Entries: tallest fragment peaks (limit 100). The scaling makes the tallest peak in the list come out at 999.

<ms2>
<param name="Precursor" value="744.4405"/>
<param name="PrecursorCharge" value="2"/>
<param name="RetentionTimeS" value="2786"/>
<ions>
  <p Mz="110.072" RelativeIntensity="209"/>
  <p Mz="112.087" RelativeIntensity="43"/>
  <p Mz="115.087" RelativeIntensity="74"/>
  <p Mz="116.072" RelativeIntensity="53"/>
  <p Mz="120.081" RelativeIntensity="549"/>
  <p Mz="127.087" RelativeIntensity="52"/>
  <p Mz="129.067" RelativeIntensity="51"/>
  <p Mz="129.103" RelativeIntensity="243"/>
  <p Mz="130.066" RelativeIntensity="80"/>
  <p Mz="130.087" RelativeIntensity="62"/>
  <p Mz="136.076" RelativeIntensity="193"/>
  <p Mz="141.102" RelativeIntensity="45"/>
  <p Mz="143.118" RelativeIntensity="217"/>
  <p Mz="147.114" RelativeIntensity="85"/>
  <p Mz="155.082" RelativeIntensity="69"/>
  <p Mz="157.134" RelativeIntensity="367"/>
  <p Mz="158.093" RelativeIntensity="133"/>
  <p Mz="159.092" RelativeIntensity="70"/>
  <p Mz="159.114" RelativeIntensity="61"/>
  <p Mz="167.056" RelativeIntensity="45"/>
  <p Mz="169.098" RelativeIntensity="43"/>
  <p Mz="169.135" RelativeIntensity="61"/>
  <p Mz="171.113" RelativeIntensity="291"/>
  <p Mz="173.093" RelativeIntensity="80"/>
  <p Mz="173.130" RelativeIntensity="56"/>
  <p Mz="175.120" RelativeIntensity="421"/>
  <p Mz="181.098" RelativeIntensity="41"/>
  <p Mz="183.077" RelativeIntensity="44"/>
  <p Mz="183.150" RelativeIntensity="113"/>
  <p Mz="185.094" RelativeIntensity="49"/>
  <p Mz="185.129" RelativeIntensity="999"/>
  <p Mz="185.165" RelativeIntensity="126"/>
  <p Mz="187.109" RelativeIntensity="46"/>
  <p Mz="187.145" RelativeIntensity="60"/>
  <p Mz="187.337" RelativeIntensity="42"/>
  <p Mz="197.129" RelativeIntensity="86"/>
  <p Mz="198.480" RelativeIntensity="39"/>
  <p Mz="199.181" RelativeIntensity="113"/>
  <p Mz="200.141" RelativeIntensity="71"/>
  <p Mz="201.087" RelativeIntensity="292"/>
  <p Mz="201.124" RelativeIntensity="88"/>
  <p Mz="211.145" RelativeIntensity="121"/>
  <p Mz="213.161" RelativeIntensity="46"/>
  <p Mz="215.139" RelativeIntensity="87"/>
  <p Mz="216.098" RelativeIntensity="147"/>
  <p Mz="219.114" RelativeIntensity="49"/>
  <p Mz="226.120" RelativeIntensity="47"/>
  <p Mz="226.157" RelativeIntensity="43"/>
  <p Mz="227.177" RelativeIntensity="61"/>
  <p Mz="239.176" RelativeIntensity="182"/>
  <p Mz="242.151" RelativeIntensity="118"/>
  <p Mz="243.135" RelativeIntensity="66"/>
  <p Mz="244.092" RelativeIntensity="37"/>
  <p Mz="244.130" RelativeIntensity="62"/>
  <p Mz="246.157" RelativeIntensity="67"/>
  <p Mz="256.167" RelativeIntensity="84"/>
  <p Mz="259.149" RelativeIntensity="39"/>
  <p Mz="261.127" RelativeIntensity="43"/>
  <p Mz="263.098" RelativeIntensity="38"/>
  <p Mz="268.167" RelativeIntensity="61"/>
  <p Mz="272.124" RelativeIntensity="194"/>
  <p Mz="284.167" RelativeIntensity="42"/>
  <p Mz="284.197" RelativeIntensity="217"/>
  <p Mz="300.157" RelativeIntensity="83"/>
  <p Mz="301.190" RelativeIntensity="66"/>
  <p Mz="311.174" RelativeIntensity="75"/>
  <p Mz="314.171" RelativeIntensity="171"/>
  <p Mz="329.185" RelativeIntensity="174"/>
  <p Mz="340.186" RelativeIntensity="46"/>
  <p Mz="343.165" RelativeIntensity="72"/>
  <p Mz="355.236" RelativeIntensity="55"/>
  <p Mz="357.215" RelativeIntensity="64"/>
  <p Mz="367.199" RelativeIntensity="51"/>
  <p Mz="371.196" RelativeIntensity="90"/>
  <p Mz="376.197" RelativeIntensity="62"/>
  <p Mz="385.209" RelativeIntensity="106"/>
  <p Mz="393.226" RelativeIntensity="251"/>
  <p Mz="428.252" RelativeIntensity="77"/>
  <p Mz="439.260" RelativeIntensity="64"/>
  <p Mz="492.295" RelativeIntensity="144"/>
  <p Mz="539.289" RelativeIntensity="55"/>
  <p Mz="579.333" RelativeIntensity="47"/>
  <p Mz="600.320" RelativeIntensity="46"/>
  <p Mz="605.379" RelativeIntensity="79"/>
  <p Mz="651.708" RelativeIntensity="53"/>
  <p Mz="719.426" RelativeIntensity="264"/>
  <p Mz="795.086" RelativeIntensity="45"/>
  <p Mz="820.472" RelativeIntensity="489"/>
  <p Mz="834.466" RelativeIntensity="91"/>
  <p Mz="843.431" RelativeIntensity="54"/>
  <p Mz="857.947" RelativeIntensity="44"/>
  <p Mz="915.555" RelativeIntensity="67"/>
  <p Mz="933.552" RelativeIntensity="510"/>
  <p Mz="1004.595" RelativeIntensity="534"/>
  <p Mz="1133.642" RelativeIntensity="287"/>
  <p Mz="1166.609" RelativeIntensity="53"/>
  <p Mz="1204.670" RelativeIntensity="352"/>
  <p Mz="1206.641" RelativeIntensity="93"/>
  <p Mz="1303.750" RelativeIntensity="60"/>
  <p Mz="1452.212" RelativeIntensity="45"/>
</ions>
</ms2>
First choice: LAVAEALTNLVFAR - near certain, 99%
Modified residues: none | Elemental formula: C68H114N18O19 | Calculated monoisotopic mass: 1486.8508 Da | Cleavages seen: 12 of 13 | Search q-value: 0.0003 | Protein's organism: Cavia porcellus | Observed mass: 1486.866 Da | Stretches of unproven order: L1-A2
Peak assignments: 175.120 y1, 246.157 y2, 393.226 y3, 492.295 y4, 605.379 y5, 719.426 y6, 820.472 y7, 933.552 y8, 1004.595 y9, 1133.642 y10, 1204.670 y11, 1303.750 y12, 185.129 b2, 284.197 b3, 355.236 b4, 158.093 y1-NH3, 376.197 y3-NH3, 157.134 a2, 143.118 internal AV-CO, 171.113 internal AV, 173.093 internal AE-CO, 183.077 internal AE-H2O, 185.165 internal LV-CO, 187.145 internal LT-CO, 197.129 internal LT-H2O, 201.087 internal AE, 213.161 internal LV, 215.139 internal LT, 216.098 internal TN, 219.114 internal FA, 242.151 internal AVA, 272.124 internal AEA, 300.157 internal VAE, 311.174 internal LTN-H2O, 314.171 internal EAL, 329.185 internal LTN, 371.196 internal AVAE, 385.209 internal AEAL, 428.252 internal TNLV, 112.087 imm(R-NH3), 120.081 imm(F)

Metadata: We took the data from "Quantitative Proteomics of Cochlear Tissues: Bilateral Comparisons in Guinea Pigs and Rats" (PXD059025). Species in the dataset: Rattus norvegicus and Cavia porcellus. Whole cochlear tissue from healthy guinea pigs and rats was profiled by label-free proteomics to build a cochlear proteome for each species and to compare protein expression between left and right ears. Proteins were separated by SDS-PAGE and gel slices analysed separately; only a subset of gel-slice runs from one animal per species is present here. Experimental condition: run type: fraction series; material: cochlea (whole tissue); health: healthy; extract: SDS-PAGE in-gel trypsin digest; fraction: gel slice 2. Digest: trypsin. Peptides were fragmented with HCD and the spectra were recorded on Q Exactive.